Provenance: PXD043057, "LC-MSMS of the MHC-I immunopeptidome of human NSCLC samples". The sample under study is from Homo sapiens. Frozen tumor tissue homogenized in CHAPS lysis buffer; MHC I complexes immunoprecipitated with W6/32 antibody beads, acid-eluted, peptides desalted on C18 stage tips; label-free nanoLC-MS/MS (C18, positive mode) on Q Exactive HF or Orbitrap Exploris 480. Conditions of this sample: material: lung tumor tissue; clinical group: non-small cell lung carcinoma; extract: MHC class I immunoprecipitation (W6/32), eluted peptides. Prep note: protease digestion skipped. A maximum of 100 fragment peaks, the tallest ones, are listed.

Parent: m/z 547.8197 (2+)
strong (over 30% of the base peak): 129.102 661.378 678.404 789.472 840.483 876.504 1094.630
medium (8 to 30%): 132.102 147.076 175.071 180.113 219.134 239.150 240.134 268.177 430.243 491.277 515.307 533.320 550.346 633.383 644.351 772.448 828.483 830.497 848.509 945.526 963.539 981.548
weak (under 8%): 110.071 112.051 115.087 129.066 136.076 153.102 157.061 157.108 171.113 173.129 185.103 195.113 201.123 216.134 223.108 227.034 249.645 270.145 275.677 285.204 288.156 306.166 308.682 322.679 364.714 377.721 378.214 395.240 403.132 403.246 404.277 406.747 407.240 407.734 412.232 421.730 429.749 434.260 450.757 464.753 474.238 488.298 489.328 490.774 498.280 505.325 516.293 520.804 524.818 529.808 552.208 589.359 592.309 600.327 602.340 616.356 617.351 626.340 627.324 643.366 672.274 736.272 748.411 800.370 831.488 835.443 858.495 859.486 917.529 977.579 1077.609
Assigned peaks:
* 132.10 = y1
* 219.13 = y2
* 306.17 = y3
* 434.26 = y4
* 285.20 = b2
* 533.32 = b4
* 661.38 = b5
* 789.47 = b6
* 395.24 = b6^2+
* 876.50 = b7
* 963.54 = b8
* 201.12 = y2-18
* 288.16 = y3-18
* 268.18 = b2-17
* 515.31 = b4-18
* 516.29 = b4-17
* 643.37 = b5-18
* 644.35 = b5-17
* 322.68 = b5-17^2+
* 772.45 = b6-17
* 858.50 = b7-18
* 859.49 = b7-17
* 429.75 = b7-18^2+
* 430.24 = b7-17^2+
* 945.53 = b8-18
* 404.28 = a3
* 505.33 = a4
* 633.38 = a5
* 848.51 = a7
* 1094.63 = prec
* 147.08 = int. SS-28
* 157.06 = int. SS-18
* 175.07 = int. SS
* 216.13 = int. KS
Match: KRFTQKSSL
Match confidence: 99%
Mods: none; Monoisotopic mass: 1093.6244 Da; Precursor mass error: +0.4 ppm; Matched intensity: 51%; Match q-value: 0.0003; Precursor neutral mass: 1093.625 Da; Order taken from the database: K1-R2, F3-T4